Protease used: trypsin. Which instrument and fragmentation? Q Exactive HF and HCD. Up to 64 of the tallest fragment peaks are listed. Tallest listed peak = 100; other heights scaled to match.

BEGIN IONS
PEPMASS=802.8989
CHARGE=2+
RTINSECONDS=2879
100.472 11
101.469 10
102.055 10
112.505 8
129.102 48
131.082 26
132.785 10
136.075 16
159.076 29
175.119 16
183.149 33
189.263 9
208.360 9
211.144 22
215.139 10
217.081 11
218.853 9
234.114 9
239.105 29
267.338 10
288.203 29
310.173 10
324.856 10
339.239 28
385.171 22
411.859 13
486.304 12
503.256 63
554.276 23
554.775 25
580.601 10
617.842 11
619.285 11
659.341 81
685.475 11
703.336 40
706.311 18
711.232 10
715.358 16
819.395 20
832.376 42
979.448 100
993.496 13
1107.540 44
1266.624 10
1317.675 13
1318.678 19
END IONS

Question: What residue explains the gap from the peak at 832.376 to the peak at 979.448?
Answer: Measured gap 147.072 versus residue mass 147.068: a match to phenylalanine (F).

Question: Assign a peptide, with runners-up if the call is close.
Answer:
1. SAEPIKFEAEPSSGR (99%)

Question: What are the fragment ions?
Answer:
- immonium E, 102.055
- a2, 131.082
- b2, 159.076
- y1, 175.119
- int PI-CO, 183.149
- int PI, 211.144
- int PIK, 339.239
- b4, 385.171
- int PIKF, 486.304
- y5, 503.256
- y10++, 554.276
- y10++ iso1, 554.775
- y12++, 659.341
- y7, 703.336
- y8, 832.376
- y9, 979.448
- y10, 1107.540
- y12, 1317.675
- y12 iso1, 1318.678

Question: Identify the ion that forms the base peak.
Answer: The peak at m/z 979.448 belongs to y9, i.e. the last 9 residues (FEAEPSSGR), charge 1+.